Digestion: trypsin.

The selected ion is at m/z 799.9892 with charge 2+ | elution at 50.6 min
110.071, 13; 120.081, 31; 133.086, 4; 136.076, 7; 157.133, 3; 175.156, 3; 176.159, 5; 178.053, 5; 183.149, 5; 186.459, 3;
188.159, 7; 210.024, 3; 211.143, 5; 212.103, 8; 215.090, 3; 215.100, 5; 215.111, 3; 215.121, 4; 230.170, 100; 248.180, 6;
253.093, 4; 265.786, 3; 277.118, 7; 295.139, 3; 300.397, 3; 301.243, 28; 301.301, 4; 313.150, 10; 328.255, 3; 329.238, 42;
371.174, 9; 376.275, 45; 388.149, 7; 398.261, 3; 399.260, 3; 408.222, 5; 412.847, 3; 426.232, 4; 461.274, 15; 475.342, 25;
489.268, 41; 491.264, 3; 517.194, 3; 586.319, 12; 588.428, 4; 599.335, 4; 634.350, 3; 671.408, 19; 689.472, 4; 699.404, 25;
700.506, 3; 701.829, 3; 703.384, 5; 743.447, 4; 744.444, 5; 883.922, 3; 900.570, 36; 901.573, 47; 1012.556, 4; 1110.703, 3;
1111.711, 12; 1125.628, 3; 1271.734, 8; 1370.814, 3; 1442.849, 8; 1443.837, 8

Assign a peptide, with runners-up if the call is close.
(tmt)-VC(cam)PIPNTIVK(tmt) - 99%

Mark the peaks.
cleaved tag 230.170
int. PNT-H2O 295.139
a1 301.243
int. PNT 313.150
b1 329.238
int. C(cam)PI 371.174
y1 376.275
int. IPNT 426.232
a2 461.274
y2 475.342
b2 489.268
b3 586.319
y3 588.428
a4 671.408
y4 689.472
b4 699.404
y6 900.570
y8 1110.703